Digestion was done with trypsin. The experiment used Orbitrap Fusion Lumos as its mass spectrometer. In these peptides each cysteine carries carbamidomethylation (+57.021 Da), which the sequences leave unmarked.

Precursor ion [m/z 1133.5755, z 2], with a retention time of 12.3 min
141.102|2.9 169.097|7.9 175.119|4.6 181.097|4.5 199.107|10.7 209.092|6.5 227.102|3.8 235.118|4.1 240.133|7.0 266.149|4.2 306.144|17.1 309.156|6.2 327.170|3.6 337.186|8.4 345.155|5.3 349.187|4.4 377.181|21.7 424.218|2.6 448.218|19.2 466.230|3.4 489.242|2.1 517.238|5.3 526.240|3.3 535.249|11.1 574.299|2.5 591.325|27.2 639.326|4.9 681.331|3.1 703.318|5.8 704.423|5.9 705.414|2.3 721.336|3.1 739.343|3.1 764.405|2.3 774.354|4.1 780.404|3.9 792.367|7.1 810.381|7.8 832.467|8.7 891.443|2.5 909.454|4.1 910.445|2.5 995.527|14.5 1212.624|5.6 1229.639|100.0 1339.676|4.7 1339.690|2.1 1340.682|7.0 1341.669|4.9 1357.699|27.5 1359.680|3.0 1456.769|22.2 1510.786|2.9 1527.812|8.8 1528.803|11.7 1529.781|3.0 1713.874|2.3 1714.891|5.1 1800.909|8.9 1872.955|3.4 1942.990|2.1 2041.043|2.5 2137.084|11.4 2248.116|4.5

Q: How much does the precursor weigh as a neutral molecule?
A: The neutral mass is 2265.136 Da, from (m/z − 1.00728) × 2.

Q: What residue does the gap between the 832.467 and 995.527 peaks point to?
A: Here the gap is 163.060, a match for tyrosine (Y) with its residue mass of 163.063.

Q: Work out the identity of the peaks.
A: 175.119: y1, 591.325: y5, 832.467: y7, 995.527: y8, 1229.639: y10, 1357.699: y11, 1456.769: y12, 1527.812: y13, 764.405: y13^2, 1713.874: y14, 1800.909: y15, 1942.990: y17, 2137.084: y19, 227.102: b2, 466.230: b5, 739.343: b7, 810.381: b8, 909.454: b9, 574.299: y5-17, 1212.624: y10-17, 1339.690: y11-18, 1340.682: y11-17, 1510.786: y13-17, 209.092: b2-18, 306.144: b3-18, 377.181: b4-18, 448.218: b5-18, 535.249: b6-18, 721.336: b7-18, 792.367: b8-18, 891.443: b9-18, 199.107: a2, 141.102: internal PA-28, 169.097: internal PA, 235.118: internal PH, 240.133: internal PAA, 266.149: internal PPA, 337.186: internal PPAA, 345.155: internal ASW, 424.218: internal PPAAS, 526.240: internal QPHY, 639.326: internal PHYQL, 1528.803: y13 iso1

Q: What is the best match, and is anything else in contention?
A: EPPAASWAVQPHYQLPTAFR
Probability correct: 0.99

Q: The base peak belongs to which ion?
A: That peak, m/z 1229.639, is y10: the last 10 residues (PHYQLPTAFR), charge 1+.

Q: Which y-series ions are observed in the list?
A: y1, y5, y7, y8, y10, y11, y12, y13, y14, y15, y17 and y19.

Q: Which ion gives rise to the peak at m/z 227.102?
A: Ion: b2. m/z: 227.102. Corresponds to the first 2 residues (EP), charge 1+.

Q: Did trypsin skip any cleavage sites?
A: Zero missed sites.